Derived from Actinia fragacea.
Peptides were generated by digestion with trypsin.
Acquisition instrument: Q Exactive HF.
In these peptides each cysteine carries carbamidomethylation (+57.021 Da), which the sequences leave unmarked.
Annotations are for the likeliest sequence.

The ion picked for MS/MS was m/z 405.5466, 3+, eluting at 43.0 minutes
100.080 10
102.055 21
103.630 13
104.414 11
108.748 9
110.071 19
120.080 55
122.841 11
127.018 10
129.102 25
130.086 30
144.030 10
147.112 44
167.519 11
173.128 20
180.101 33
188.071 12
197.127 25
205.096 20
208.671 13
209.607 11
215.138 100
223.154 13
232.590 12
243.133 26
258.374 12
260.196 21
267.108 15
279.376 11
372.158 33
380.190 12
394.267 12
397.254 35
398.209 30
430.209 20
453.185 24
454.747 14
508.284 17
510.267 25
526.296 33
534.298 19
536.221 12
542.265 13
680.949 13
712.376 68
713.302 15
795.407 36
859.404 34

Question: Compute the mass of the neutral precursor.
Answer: Taking the proton mass 1.00728 off the m/z and then multiplying by 3 gives 1213.618 Da.

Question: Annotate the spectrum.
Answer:
m/z 147.11: y1
m/z 260.20: y2
m/z 397.25: y3
m/z 526.30: y4
m/z 712.38: y5
m/z 859.40: y6
m/z 430.21: y6(2+)
m/z 243.13: b2
m/z 129.10: y1-H2O
m/z 130.09: y1-NH3
m/z 508.28: y4-H2O
m/z 795.41: y6-CH4SO
m/z 398.21: y6-CH4SO(2+)
m/z 542.27: y8-H2O(2+)
m/z 215.14: a2
m/z 267.11: int EH
m/z 380.19: int EHI
m/z 453.19: int WEH
m/z 102.06: imm E
m/z 110.07: imm H

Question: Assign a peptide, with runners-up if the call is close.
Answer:
* IEIM(ox)WEHIK (prob. 99%)

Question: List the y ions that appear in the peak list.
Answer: y1, y2, y3, y4, y5 and y6.

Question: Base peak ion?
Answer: That's a2 at m/z 215.138, in other words the first 2 residues (IE), charge 1+, minus CO.